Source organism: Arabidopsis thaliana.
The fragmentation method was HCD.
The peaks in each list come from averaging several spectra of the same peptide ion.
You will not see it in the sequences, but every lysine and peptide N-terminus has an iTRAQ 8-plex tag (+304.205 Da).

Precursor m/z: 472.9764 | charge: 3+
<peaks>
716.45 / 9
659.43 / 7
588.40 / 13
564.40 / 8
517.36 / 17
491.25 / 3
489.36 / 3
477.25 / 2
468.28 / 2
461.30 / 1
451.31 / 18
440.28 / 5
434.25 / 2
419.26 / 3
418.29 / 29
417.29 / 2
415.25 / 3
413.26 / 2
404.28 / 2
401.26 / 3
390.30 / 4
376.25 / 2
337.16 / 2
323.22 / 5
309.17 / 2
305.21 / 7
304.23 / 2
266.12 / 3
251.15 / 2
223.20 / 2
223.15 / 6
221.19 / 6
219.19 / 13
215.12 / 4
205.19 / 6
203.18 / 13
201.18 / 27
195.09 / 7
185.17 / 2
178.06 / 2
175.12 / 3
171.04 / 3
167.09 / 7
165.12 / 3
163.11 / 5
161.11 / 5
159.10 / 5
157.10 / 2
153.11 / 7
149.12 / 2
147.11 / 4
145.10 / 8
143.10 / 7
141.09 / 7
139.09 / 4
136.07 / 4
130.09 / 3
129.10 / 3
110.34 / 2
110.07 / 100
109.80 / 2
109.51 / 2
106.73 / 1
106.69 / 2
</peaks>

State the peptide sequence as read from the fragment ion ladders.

The precursor's neutral mass is 1415.907 Da, given m/z 472.9764 and charge 3+.

b series, N-terminal residue first, counted from a proton (1.007):
b1 418.29: +417.28 = L/I with the terminal +304.21
b2 517.36: +99.07 = V
b3 588.40: +71.04 = A
b4 659.43: +71.03 = A
b5 716.45: +57.02 = G
Between the last b ion and the whole peptide (MH+ - H2O): 682.45 = an unresolved gap

Combined: LVAAG(682.45 Da). These steps give only the mass of each gap. Leu and Ile weigh the same, so both are written L.

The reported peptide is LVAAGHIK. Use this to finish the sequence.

The gap of 682.45 is HIK(itraq8), calculated 682.443.
Its calculated mass is 1415.907 Da, and the precursor gives 1415.907.

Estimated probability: 99%
Fragment annotation: H immonium 110.07; b1 418.29; y1 451.31; b2 517.36; b3 588.40; b5 716.45; y2 564.40; int(GH-CO) 167.09; int(GH) 195.09; b4 659.43; cleaved tag 305.21; int(HI-CO) 223.15; a1 390.30; a2 489.36; int(AGH) 266.12; int(HI) 251.15; int(AAGH) 337.16